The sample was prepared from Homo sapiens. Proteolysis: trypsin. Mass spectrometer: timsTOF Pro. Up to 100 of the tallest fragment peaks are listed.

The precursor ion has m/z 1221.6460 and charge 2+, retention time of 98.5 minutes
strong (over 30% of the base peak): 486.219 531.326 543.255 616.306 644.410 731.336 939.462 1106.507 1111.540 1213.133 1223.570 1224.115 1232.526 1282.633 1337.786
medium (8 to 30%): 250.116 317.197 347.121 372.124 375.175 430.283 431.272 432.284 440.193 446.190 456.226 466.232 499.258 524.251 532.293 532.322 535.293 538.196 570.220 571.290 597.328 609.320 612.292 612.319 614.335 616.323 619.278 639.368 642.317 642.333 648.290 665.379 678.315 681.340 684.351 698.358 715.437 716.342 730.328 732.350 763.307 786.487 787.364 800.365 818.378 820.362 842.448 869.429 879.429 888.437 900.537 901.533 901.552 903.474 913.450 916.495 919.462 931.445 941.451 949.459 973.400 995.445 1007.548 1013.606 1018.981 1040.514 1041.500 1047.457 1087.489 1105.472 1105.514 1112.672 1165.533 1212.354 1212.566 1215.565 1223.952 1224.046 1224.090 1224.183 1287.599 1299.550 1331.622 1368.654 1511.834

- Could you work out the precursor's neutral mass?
  By the relation M = (m/z − 1.00728) × 2, M is 2441.277 Da.

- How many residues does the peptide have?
  It has 23 residues.

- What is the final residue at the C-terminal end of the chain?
  It is arginine (R).

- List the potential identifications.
  MAATQIDSLC[Propionamide]PQVINAALTLAAR, very high

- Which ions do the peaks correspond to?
  1337.786,y13
1213.133,precursor-NH3 2+
531.326,y5
616.306,b6
731.336,b7
644.410,y6
931.445,b9
913.450,b9-H2O
317.197,y3
715.437,y7
786.487,y8
1013.606,y10
1112.672,y11
430.283,y4
1087.489,b10-H2O
818.378,b8
1105.514,b10
1511.834,y14
900.537,y9
375.175,b4
800.365,b8-H2O

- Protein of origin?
  Catenin alpha-2 (CTNNA2, P26232), residues 450 to 472.

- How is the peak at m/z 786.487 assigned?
  For m/z 786.487, the assignment is y8: the last 8 residues (AALTLAAR), charge 1+.

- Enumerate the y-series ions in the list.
  y3, y4, y5, y6, y7, y8, y9, y10, y11, y13 and y14.

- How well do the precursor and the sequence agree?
  The m/z should be 1221.6458 in theory, so the error is +0.2 ppm.